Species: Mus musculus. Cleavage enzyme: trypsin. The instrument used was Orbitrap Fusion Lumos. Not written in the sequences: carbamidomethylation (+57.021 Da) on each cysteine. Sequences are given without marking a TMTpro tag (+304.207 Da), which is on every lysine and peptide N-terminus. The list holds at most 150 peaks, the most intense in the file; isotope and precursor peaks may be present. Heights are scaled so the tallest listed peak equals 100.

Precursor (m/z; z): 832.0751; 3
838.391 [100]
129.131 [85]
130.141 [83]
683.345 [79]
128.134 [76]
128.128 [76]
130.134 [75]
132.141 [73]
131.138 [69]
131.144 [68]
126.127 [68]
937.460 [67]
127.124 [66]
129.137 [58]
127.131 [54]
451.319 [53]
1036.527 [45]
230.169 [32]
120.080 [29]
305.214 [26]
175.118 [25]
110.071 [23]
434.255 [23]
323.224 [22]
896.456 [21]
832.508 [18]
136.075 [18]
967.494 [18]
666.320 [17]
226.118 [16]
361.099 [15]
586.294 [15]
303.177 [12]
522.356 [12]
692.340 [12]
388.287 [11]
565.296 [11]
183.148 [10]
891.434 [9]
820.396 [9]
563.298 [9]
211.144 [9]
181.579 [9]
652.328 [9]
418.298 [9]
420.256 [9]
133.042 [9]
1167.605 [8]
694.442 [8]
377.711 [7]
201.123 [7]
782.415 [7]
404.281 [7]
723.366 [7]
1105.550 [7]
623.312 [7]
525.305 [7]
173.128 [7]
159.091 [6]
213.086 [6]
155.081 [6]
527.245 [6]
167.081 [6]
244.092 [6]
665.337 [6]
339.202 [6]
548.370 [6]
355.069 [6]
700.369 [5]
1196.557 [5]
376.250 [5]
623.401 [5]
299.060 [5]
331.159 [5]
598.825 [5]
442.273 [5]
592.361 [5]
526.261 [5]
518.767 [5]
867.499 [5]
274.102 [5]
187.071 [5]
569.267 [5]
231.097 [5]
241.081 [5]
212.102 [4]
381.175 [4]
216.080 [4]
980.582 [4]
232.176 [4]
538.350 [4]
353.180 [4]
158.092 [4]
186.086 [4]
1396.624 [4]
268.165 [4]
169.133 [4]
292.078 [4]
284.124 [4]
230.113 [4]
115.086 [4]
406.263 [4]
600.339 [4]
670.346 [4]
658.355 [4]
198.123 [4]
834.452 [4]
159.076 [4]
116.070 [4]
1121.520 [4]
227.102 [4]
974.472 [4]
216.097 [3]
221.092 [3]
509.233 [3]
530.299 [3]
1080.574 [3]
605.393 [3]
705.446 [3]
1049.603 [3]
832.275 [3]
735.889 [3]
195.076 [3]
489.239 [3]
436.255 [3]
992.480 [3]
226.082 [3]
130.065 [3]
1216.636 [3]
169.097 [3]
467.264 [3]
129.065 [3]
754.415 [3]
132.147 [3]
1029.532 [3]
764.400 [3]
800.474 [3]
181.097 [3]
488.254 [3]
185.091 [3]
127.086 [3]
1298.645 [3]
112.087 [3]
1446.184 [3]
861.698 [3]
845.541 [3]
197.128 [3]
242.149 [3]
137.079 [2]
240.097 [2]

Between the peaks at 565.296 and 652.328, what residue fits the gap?
Taking the difference yields 87.032, in agreement with serine (S), residue mass 87.032.

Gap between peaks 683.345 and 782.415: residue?
The separation is 99.070, consistent with valine (V) at residue mass 99.068.

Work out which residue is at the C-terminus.
R = arginine.

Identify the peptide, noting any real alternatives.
{"EMSADVVCMSLANVPPGEQR": "firm, 99%"}

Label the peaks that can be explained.
immonium R-NH3 at 112.09 | reporter at 126.13 | internal PG-CO at 127.09 | reporter at 127.12 | reporter at 127.13 | reporter at 128.13 | reporter at 128.13 | reporter at 129.13 | reporter at 129.14 | reporter at 130.13 | reporter at 130.14 | reporter at 131.14 | reporter at 131.14 | reporter at 132.14 | reporter at 132.15 | immonium C(cam) at 133.04 | internal PG at 155.08 | y1-NH3 at 158.09 | internal SA at 159.08 | internal VP-CO at 169.13 | internal SL-CO at 173.13 | y1 at 175.12 | internal AN at 186.09 | internal AD at 187.07 | internal VP at 197.13 | internal SL at 201.12 | internal SAD at 274.10 | internal PGE at 284.12 | internal CM at 292.08 | y2 at 303.18 | tag ion at 305.21 | internal PPGE at 381.18 | a1 at 406.26 | b1 at 434.26 | y4 at 489.24 | internal PPGEQ at 509.23 | b2 at 565.30 | y5-NH3 at 569.27 | y5 at 586.29 | b3 at 652.33 | y6-H2O at 665.34 | y6-NH3 at 666.32 | y6 at 683.35 | b4 at 723.37 | y7-H2O at 764.40 | y7 at 782.42 | b5 at 838.39 | y8 at 896.46 | b6 at 937.46 | y9 at 967.49 | b7 at 1036.53 | y10 at 1080.57 | y11 at 1167.61 | b8 at 1196.56 | y12 at 1298.65 | b10-H2O at 1396.62

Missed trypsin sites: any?
No missed sites.